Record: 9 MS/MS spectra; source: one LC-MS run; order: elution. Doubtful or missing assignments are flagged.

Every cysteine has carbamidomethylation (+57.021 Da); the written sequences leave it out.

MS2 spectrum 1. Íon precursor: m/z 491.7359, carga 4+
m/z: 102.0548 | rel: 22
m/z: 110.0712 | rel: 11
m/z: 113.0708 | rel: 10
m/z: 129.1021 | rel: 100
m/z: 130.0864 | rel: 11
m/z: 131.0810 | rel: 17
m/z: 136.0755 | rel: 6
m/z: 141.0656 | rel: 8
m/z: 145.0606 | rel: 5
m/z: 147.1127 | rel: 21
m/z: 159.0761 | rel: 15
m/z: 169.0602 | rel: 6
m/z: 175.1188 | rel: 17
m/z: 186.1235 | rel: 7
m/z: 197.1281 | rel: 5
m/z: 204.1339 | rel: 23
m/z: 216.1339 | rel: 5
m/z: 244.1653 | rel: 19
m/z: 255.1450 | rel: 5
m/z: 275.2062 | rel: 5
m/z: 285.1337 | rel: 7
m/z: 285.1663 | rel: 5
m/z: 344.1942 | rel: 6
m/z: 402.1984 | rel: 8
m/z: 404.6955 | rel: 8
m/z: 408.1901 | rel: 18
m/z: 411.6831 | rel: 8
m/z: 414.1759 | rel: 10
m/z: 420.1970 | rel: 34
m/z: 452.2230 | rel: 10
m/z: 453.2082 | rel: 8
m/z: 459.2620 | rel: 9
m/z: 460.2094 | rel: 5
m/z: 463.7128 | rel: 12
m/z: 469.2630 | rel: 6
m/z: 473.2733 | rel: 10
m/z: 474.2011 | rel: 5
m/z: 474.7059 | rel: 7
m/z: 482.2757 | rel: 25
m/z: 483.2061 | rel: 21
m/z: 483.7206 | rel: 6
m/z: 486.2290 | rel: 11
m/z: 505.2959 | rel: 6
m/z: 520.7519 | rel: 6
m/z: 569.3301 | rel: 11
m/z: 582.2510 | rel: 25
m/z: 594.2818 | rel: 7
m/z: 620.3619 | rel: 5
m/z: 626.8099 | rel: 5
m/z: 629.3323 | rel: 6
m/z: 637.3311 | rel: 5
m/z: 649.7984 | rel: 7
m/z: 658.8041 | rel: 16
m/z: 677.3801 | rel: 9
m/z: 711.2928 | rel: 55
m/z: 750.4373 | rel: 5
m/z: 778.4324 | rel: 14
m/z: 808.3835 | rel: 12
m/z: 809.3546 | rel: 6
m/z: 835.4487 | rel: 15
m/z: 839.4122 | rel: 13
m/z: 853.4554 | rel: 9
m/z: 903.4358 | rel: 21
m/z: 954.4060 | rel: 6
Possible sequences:
1. EGELNDKQLEDGMTEKK | 90%
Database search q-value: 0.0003
Peak identities: 102.0548 is a1, 129.1021 is y1-H2O, 130.0864 is y1-NH3, 147.1127 is y1, 159.0761 is a2, 169.0602 is b2-H2O, 275.2062 is y2, 404.6955 is y7²⁺, 460.2094 is y8-H2O²⁺, 505.2959 is y4, 808.3835 is y7

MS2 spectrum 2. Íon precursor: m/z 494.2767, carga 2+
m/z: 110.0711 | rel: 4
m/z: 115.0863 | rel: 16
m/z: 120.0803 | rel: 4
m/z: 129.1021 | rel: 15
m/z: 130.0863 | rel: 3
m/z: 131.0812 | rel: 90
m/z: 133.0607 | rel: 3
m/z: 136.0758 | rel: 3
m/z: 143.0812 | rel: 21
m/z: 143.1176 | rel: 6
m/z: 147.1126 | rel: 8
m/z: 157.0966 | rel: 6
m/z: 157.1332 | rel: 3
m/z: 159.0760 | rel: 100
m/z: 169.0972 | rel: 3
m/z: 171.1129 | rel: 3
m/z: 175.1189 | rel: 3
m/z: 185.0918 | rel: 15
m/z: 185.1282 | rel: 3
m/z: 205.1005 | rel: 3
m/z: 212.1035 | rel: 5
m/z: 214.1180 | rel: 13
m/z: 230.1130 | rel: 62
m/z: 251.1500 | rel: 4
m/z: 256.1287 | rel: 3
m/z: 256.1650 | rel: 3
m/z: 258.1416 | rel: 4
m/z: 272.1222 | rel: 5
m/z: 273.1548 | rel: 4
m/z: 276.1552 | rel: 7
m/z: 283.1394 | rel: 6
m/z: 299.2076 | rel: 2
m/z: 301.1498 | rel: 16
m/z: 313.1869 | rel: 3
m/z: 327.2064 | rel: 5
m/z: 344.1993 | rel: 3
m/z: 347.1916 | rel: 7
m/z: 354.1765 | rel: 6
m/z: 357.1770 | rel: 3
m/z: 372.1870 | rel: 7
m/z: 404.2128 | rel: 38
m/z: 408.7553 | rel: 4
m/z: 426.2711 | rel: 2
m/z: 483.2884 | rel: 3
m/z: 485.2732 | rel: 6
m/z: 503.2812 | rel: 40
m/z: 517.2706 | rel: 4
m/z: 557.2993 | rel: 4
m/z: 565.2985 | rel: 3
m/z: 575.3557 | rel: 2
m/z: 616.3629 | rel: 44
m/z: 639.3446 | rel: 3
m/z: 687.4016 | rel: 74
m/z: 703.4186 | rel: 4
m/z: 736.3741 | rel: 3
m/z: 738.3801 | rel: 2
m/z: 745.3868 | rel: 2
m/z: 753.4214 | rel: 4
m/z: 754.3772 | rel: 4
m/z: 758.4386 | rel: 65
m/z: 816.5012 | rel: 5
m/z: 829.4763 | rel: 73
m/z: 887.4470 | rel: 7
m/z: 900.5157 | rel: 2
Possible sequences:
1. SAAAALVGAEK | 99%
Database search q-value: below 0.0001
Peak identities: 115.0863 is internal AA-CO, 129.1021 is y1-H2O, 130.0863 is y1-NH3, 131.0812 is a2, 143.0812 is internal AA, 147.1126 is y1, 157.0966 is internal VG, 157.1332 is internal AL-CO, 159.0760 is b2, 185.1282 is internal AL, 212.1035 is b3-H2O, 214.1180 is internal AAA, 230.1130 is b3, 256.1650 is internal AAL, 258.1416 is y2-H2O, 273.1548 is a4, 276.1552 is y2, 283.1394 is b4-H2O, 301.1498 is b4, 347.1916 is y3, 354.1765 is b5-H2O, 357.1770 is internal VGAE, 372.1870 is b5, 404.2128 is y4, 485.2732 is b6, 503.2812 is y5, 616.3629 is y6, 687.4016 is y7, 758.4386 is y8, 829.4763 is y9, 900.5157 is y10

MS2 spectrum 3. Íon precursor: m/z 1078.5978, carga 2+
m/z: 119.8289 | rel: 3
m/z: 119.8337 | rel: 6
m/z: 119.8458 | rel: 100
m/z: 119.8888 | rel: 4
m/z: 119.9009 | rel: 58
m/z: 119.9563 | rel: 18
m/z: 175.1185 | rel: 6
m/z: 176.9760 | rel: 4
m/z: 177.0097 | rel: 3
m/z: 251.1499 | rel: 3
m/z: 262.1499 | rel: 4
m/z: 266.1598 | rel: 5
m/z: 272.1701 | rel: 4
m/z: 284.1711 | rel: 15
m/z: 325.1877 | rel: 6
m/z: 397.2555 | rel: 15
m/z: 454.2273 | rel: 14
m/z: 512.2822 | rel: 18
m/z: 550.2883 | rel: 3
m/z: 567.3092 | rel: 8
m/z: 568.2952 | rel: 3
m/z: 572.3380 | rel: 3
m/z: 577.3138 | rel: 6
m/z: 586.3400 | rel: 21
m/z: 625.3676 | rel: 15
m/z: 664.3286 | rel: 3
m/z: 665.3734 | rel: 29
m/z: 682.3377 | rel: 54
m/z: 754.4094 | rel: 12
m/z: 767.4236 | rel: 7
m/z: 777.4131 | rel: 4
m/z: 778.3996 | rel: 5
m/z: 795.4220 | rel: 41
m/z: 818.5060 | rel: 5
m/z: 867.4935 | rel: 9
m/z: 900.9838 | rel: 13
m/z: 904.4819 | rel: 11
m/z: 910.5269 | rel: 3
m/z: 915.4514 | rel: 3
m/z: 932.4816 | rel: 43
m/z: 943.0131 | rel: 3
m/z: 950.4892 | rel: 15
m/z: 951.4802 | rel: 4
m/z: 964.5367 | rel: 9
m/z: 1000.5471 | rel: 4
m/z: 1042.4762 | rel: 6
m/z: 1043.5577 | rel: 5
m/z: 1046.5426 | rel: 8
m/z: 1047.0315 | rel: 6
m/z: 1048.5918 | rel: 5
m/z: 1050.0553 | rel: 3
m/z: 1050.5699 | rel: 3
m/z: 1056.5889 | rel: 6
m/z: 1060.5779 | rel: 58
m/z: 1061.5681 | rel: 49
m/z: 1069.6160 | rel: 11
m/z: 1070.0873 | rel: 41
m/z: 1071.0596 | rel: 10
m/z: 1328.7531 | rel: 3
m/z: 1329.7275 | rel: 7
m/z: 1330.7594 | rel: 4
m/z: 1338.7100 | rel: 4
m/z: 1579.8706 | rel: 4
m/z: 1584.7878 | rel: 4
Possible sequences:
1. ILETIQEPREELKPHAPR | 90%
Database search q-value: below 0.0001; Protein match: Polyribonucleotide nucleotidyltransferase (pnp, A0A6N2RIY3); Residues: 541-558; Protein's organism: Bacteroides intestinalis
Peak identities: 175.1185 is y1, 272.1701 is y2, 577.3138 is y5, 665.3734 is y11²⁺, 818.5060 is y7, 900.9838 is y15²⁺, 943.0131 is b16²⁺, 1070.0873 is prec-NH3²⁺, 1329.7275 is y11, 1338.7100 is b11, 1579.8706 is b13

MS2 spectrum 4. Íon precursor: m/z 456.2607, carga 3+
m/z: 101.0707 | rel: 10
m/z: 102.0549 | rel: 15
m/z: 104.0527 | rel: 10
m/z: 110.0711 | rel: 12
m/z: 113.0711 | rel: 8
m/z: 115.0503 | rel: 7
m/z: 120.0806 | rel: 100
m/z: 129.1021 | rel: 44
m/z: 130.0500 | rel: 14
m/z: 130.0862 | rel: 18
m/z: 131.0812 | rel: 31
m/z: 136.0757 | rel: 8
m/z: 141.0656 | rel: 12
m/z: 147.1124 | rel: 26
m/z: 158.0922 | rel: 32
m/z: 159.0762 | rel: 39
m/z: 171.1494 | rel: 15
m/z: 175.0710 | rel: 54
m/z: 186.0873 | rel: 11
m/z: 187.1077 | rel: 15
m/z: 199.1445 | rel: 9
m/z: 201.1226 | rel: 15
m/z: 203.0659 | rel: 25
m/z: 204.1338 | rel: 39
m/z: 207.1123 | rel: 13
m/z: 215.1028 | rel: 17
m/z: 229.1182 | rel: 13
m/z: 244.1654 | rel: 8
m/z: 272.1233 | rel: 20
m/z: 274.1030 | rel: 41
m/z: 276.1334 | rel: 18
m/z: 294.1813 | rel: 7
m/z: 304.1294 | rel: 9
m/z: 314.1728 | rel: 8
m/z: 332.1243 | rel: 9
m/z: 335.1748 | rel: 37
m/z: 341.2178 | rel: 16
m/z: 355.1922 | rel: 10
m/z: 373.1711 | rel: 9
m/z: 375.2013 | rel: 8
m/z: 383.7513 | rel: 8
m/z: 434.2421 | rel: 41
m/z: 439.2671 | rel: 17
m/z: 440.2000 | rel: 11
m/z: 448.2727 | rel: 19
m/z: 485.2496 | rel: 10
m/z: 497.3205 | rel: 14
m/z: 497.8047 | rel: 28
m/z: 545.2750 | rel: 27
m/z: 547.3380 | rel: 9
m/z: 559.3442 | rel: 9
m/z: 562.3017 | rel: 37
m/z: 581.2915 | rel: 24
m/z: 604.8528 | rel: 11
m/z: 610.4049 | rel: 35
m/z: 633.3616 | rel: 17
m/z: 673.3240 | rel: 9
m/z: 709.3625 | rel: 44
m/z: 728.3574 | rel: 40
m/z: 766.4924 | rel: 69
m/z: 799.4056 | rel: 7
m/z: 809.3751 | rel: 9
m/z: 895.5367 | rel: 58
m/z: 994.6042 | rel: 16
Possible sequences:
1. TGDVVEGVIRPPK | 99%
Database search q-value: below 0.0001
Peak identities: 102.0549 is imm. E, 129.1021 is y1-H2O, 130.0862 is y1-NH3, 131.0812 is a2, 141.0656 is b2-H2O, 147.1124 is y1, 159.0762 is b2, 244.1654 is y2, 272.1233 is internal GDV, 274.1030 is b3, 314.1728 is internal DVV, 341.2178 is y3, 373.1711 is b4, 383.7513 is y7²⁺, 439.2671 is y8-H2O²⁺, 448.2727 is y8²⁺, 497.3205 is y4, 497.8047 is y9²⁺, 547.3380 is y10²⁺, 604.8528 is y11²⁺, 610.4049 is y5, 633.3616 is y12²⁺, 766.4924 is y7, 895.5367 is y8, 994.6042 is y9

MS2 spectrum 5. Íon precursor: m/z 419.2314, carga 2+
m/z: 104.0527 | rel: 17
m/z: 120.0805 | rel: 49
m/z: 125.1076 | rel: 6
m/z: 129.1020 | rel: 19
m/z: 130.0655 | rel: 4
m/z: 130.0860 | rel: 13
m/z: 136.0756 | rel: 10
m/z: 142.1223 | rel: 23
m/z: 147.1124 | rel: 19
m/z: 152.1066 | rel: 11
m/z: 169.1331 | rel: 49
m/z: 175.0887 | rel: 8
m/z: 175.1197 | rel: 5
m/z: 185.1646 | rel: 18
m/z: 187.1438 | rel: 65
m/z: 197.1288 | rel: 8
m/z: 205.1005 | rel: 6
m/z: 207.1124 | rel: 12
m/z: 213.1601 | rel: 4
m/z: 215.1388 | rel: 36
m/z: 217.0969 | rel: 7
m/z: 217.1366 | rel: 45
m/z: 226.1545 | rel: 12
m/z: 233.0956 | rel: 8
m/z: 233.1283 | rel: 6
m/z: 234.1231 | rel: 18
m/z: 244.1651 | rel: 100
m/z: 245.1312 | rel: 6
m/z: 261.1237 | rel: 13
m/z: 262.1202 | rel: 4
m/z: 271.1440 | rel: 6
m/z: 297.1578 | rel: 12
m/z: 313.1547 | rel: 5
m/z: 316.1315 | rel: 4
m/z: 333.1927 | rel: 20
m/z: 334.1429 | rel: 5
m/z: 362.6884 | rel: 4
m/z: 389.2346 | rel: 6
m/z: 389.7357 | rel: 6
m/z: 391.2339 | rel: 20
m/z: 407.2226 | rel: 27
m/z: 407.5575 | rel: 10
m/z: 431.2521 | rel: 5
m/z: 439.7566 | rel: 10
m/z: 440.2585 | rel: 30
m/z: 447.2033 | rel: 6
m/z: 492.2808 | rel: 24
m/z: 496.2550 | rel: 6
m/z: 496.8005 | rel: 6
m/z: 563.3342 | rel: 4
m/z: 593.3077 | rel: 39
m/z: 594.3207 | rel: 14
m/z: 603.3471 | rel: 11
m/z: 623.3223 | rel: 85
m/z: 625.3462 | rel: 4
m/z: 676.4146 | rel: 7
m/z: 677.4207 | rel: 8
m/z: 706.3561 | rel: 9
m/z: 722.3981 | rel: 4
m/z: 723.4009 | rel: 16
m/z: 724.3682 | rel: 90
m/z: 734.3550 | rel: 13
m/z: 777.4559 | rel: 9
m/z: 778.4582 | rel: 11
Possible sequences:
1. LTMTFPK | 99%
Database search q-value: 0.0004
Peak identities: 104.0527 is imm. M, 120.0805 is imm. F, 129.1020 is y1-H2O, 130.0860 is y1-NH3, 147.1124 is y1, 187.1438 is a2, 197.1288 is b2-H2O, 205.1005 is internal TM-CO, 215.1388 is b2, 226.1545 is y2-H2O, 233.0956 is internal TM, 244.1651 is y2, 316.1315 is internal TMT-H2O, 334.1429 is internal TMT, 362.6884 is y6²⁺, 391.2339 is y3, 492.2808 is y4, 623.3223 is y5, 706.3561 is y6-H2O, 724.3682 is y6

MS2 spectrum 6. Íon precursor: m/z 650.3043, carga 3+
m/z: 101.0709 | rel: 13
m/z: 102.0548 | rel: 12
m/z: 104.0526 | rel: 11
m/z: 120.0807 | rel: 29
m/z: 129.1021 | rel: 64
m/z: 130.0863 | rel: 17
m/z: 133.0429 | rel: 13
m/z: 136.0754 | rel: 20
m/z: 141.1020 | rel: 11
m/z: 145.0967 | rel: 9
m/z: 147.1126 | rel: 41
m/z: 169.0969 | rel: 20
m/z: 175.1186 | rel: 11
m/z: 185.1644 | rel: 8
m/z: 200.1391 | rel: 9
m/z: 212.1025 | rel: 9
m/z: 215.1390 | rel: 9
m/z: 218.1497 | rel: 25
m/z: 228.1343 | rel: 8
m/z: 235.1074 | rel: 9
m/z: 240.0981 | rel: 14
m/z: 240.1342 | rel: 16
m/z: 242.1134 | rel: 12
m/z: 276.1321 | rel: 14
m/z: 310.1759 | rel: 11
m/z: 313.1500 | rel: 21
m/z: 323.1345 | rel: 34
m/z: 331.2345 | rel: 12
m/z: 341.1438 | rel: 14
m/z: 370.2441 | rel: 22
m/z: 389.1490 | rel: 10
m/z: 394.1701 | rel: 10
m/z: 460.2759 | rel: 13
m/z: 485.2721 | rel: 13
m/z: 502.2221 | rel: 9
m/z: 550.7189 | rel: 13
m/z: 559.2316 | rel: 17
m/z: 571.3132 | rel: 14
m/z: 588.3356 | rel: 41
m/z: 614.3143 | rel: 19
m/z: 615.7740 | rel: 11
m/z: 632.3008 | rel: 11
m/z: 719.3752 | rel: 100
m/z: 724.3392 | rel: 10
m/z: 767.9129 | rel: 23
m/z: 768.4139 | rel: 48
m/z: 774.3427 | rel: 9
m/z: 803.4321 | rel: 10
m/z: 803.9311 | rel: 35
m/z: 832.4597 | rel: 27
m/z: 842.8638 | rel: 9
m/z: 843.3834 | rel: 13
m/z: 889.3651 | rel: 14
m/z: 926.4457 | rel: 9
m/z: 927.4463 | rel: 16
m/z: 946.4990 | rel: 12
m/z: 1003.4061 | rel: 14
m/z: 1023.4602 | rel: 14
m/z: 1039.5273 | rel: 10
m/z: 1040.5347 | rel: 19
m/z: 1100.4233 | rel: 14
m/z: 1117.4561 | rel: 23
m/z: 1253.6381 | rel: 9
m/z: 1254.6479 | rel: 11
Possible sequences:
1. KQIDECDNNLMQELAK | 99%
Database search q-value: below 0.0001
Peak identities: 101.0709 is imm. Q, 102.0548 is imm. E, 104.0526 is imm. M, 120.0807 is b2-H2O²⁺, 129.1021 is y1-H2O, 130.0863 is y1-NH3, 133.0429 is imm. C(cam), 147.1126 is y1, 200.1391 is y2-H2O, 218.1497 is y2, 228.1343 is internal NL, 240.1342 is b2-NH3, 331.2345 is y3, 370.2441 is b3, 389.1490 is internal MQE, 460.2759 is y4, 485.2721 is b4, 550.7189 is b9-NH3²⁺, 559.2316 is b9²⁺, 571.3132 is y5-NH3, 588.3356 is y5, 614.3143 is b5, 615.7740 is b10²⁺, 719.3752 is y6, 774.3427 is b6, 832.4597 is y7, 889.3651 is b7, 946.4990 is y8, 1003.4061 is b8, 1100.4233 is b9-NH3, 1117.4561 is b9

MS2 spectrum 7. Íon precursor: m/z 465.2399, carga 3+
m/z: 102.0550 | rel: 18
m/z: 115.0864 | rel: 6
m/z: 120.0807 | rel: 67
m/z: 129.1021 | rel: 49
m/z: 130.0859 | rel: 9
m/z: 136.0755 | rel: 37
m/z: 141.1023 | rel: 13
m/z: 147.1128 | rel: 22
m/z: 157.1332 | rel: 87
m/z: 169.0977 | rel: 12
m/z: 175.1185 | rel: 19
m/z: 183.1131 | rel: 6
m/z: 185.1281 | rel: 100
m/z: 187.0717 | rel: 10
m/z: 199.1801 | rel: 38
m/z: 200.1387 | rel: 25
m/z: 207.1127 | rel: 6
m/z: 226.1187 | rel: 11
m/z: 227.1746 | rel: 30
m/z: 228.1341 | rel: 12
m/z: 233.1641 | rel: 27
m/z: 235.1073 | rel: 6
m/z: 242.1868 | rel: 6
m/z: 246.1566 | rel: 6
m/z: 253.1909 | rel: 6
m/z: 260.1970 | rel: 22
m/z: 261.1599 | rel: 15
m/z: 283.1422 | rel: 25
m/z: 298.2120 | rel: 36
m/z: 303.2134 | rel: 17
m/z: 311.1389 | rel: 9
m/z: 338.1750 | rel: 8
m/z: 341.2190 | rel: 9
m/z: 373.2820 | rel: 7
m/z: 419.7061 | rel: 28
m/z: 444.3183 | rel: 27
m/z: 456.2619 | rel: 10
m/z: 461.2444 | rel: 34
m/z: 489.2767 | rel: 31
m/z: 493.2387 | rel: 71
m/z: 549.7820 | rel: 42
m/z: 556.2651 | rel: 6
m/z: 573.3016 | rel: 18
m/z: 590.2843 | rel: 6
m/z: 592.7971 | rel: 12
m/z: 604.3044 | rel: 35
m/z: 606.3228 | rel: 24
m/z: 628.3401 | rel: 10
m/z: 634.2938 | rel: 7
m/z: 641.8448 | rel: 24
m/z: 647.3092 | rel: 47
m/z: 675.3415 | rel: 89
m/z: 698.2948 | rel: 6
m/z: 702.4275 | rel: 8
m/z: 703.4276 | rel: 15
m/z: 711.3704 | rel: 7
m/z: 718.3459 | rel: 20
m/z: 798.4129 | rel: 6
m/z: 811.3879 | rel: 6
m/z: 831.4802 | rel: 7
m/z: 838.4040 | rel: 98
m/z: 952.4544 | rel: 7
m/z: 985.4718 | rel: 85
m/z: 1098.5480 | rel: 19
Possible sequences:
1. NLLTSFAGESQAR | 99%
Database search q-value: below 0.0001
Peak identities: 102.0550 is imm. E, 120.0807 is imm. F, 175.1185 is y1, 200.1387 is a2, 228.1341 is b2, 246.1566 is y2, 341.2190 is b3, 461.2444 is y4, 590.2843 is y5, 647.3092 is y6, 718.3459 is y7, 952.4544 is y9
Probable co-eluting peptide: IALLFYADGEKR, charge 3, m/z 465.92; its peaks: 185.1281 is b2, 298.2120 is b3, 303.2134 is y2, 489.2767 is y4, 604.3044 is y5, 675.3415 is y6, 838.4040 is y7, 985.4718 is y8, 1098.5480 is y9

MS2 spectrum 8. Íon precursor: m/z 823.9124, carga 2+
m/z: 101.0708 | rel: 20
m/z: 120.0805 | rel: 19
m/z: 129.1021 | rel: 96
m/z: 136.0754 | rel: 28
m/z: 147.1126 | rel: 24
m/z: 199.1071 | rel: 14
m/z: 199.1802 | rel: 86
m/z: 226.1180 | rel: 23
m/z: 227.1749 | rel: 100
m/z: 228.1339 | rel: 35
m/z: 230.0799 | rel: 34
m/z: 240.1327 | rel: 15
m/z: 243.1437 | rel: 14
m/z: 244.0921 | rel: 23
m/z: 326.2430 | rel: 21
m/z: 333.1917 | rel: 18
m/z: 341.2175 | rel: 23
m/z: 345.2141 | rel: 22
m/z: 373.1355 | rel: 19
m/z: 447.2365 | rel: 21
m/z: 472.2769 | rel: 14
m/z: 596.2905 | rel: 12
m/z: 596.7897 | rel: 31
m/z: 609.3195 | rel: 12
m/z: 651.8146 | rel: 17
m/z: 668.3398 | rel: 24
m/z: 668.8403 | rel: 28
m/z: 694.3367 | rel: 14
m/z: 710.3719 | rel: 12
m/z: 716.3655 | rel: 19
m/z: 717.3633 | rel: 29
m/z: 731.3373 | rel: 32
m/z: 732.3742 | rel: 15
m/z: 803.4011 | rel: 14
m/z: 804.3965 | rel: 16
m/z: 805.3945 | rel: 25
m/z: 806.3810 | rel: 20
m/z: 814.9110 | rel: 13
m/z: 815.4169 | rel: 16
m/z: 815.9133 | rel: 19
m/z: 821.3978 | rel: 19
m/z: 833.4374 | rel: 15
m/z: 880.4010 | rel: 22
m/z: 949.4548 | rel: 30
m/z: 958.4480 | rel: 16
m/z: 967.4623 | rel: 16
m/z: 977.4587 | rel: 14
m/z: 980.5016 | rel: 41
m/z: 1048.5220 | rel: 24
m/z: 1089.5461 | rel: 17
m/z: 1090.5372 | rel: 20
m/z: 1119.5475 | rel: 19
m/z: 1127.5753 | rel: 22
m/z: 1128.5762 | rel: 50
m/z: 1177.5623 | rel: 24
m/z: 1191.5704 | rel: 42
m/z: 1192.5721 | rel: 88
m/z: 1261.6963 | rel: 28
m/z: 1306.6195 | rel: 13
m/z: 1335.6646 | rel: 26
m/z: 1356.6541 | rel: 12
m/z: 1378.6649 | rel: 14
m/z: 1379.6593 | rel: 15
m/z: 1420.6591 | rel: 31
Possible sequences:
1. ILNEEVQNM[+15.9949]INKW | 99%
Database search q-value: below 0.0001
Peak identities: 101.0708 is imm. Q, 199.1802 is a2, 227.1749 is b2, 333.1917 is y2, 341.2175 is b3, 373.1355 is internal NEE, 447.2365 is y3, 814.9110 is prec-H2O²⁺, 815.4169 is prec-H2O²⁺ M+1, 815.9133 is prec-H2O²⁺ M+2, 821.3978 is y6, 949.4548 is y7, 1048.5220 is y8, 1177.5623 is y9, 1306.6195 is y10, 1356.6541 is y11-CH4SO, 1420.6591 is y11
Probable co-eluting peptide: LLVQPQYSPM[+15.9949]PVEK, charge 2, m/z 822.94; its peaks: 147.1126 is y1, 326.2430 is b3, 472.2769 is y4, 716.3655 is y6, 803.4011 is y7, 1191.5704 is y10

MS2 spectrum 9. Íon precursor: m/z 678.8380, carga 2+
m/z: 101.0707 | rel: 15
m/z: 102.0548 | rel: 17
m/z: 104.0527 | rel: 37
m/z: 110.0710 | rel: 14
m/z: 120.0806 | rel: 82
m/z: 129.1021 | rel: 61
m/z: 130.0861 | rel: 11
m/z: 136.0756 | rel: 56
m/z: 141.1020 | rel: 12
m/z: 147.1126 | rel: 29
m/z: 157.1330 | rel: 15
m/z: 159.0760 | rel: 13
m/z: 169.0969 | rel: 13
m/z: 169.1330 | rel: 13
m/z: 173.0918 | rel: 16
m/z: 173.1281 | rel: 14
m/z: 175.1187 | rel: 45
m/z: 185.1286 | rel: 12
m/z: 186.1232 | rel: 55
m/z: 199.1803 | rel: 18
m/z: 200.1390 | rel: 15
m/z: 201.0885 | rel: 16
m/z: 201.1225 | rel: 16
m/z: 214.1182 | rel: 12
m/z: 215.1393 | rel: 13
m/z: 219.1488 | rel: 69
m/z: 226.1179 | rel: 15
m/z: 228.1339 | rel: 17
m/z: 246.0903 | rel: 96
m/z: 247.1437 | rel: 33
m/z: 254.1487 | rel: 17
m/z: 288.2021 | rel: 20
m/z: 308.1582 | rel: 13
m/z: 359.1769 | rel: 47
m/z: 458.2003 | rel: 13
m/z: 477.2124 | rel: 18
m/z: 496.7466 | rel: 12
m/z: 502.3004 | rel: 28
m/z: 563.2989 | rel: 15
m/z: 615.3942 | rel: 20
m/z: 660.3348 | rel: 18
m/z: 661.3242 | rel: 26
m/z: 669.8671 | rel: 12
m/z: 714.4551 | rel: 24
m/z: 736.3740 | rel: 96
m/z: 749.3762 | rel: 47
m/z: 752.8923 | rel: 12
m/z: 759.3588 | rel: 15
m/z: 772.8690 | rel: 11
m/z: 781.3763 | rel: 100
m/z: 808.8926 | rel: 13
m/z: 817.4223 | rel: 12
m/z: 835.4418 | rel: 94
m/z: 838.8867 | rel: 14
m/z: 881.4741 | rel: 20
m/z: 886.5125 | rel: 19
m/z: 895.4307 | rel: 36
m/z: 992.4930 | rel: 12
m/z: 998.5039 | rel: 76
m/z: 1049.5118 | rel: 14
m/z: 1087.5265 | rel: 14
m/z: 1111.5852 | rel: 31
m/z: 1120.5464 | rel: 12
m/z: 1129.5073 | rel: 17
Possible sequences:
1. MNIYVGNLNYR | 50%
2. MNLYVGNLNYR | 50%
Peak identities for the leading candidate: 104.0527 is imm. M, 136.0756 is imm. Y, 175.1187 is y1, 246.0903 is b2, 359.1769 is b3, 736.3740 is y6, 835.4418 is y7, 998.5039 is y8, 1111.5852 is y9

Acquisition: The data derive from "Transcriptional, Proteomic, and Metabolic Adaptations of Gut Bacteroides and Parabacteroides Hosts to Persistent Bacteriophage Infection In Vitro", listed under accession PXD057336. Enzyme used for proteolysis: trypsin. Spectra from Orbitrap Exploris 480, fragmentation method HCD.